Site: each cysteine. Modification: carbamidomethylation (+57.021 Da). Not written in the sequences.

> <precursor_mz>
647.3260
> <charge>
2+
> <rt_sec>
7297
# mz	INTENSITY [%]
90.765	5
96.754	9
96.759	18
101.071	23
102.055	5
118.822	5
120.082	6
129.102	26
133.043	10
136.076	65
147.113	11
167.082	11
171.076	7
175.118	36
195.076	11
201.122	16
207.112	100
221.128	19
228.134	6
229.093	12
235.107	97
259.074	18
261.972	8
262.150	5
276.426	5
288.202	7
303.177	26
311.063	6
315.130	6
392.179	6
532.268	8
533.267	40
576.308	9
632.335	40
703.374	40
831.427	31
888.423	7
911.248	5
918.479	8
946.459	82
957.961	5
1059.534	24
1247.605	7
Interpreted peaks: 101.071 = imm(Q) | 102.055 = imm(E) | 136.076 = imm(Y) | 175.118 = y1 | 201.122 = internal VT | 207.112 = a2 | 235.107 = b2 | 303.177 = y3 | 315.130 = internal DQA | 392.179 = internal YID | 533.267 = y5 | 632.335 = y6 | 703.374 = y7 | 831.427 = y8 | 946.459 = y9 | 1059.534 = y10
Matches:
- AYIDQAVTEGAR (very high)
Mods: none; Monoisotopic mass: 1292.6361 Da; Intensity explained: 71%; Cleavages seen: 8 of 11; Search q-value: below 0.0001; Protein match: Aldehyde dehydrogenase domain-containing protein (TRIADDRAFT_21102, B3RP30); Position in protein: 372-383

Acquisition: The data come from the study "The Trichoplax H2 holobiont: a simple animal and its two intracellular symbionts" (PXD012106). Sample species: Trichoplax sp. H2. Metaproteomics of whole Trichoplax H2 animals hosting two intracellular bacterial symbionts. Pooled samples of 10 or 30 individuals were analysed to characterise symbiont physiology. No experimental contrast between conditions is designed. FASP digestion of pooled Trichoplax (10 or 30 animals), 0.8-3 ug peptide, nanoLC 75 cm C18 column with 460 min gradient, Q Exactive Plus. Experimental condition: material: whole animals. Peptides were generated by digestion with trypsin. The method of fragmentation was HCD.